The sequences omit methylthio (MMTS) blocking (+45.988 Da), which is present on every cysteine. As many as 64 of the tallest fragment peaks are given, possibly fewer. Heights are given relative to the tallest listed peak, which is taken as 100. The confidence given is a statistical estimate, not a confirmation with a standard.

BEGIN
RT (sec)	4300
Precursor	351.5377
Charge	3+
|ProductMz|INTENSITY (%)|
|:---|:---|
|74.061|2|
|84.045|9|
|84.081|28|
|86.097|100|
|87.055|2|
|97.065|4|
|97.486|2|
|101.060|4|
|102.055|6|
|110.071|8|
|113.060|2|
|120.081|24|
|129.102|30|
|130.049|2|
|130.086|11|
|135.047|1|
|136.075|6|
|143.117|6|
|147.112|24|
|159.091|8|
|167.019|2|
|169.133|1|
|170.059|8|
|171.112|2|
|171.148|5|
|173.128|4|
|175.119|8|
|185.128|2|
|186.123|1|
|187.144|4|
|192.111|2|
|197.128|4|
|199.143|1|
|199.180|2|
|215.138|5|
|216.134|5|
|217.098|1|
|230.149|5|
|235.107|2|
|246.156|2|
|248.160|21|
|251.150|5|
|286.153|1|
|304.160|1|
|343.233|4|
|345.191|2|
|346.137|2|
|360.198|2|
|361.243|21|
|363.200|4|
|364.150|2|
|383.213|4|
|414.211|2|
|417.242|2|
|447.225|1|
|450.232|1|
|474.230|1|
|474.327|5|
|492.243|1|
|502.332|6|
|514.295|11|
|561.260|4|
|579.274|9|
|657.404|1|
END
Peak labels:
74.061: y1++
84.045: imm. E-H2O
84.081: imm. K-NH3
86.097: imm. L/I
102.055: imm. E
120.081: imm. F
129.102: y1-H2O
130.086: y1-NH3
147.112: y1
187.144: internal-LT-CO
197.128: internal-LT-H2O
215.138: internal-LT
216.134: b2
217.098: internal-FS-H2O
230.149: y2-H2O
235.107: internal-FS
248.160: y2
343.233: y3-H2O
345.191: b3-H2O
346.137: internal-FSE-H2O
361.243: y3
363.200: b3
364.150: internal-FSE
450.232: b4
474.327: y4
492.243: internal-KFSE
561.260: b5-H2O
579.274: b5
ID: SKFSEILTK, probability 99%
Chemical formula: C48H81N11O15
Calculated monoisotopic mass: 1051.5914 Da
Bond coverage: 7 of 8
Source protein: Ribosomal RNA-processing protein 12 (RRP12, Q12754)
Position in protein: 105-113
Protein's organism: Saccharomyces cerevisiae
Precursor neutral mass: 1051.591 Da

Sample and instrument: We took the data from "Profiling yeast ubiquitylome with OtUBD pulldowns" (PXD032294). The sample under study is from Saccharomyces cerevisiae. Sample details: material: whole cell lysate, affinity pulldown eluate; medium: YPD; time: mid-exponential phase. Digestion enzyme: trypsin. The measurements were made on Q Exactive.